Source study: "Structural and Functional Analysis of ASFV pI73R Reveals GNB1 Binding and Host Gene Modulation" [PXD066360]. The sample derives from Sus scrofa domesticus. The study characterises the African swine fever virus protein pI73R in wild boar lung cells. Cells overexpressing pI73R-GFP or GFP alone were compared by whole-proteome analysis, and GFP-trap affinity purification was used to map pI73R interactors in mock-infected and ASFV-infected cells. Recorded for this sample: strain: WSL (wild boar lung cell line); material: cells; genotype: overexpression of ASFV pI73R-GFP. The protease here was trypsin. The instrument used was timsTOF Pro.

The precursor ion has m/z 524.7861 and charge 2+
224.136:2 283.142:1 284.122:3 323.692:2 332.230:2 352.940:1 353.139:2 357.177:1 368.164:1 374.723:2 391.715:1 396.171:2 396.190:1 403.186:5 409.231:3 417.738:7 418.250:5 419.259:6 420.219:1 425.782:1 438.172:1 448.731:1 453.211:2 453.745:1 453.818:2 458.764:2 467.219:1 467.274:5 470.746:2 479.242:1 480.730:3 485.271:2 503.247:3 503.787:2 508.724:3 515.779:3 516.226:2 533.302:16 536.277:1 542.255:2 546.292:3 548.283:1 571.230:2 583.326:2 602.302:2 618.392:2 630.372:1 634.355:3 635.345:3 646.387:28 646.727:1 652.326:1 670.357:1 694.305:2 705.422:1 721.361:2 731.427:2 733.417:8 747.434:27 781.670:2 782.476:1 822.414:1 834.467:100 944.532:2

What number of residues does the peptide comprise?
A total of 10 residues.

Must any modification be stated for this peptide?
No, none to report.

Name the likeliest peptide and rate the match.
* DVSTLNSGKK | 0.99

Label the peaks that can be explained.
834.467  y(8)
646.387  y(6)
747.434  y(7)
533.302  y(5)
417.738  y(8)++
419.259  y(4)
467.274  y(9)++
403.186  b(4)
284.122  b(3)-H2O
409.231  y(8)-NH3++
515.779  precursor-H2O++
332.230  y(3)
458.764  y(9)-NH3++
323.692  y(6)++

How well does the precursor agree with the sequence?
The calculated m/z equals 524.7853; accordingly, the error equals +1.5 ppm.